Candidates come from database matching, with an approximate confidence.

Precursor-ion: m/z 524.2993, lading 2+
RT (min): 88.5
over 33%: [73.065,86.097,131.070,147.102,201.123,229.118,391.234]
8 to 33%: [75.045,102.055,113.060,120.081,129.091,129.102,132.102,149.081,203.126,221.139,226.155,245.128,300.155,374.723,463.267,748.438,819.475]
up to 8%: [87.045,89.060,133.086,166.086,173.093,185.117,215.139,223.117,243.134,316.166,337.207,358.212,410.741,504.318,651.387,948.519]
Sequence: VEAPFIPKF, near certain
Chemical formula: C53H78N10O12
Cleavages seen: 7 of 8
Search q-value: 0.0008
Observed mass: 1046.584 Da
Peaks accounted for:
mz,ion
86.097,immonium L/I
102.055,immonium E
120.081,immonium F
166.086,y1
201.123,a2
226.155,PK internal
229.118,b2
245.128,PF internal
300.155,b3
316.166,APF internal
358.212,PFI internal
374.723,y6^2
391.234,y3
504.318,y4
651.387,y5
748.438,y6
819.475,y7
948.519,y8

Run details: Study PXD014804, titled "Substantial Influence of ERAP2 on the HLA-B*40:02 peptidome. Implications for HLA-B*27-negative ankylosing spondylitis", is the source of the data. The sample was prepared from Homo sapiens. Recorded for this sample: strain: HMy2.C1R transfected with HLA-B*40:02; material: B lymphoblastoid cells; extract: HLA class I-bound peptides (W6/32 immunoaffinity, acid elution). Peptides analyzed as is, no protease digest. Instrument and fragmentation method: Q Exactive, HCD.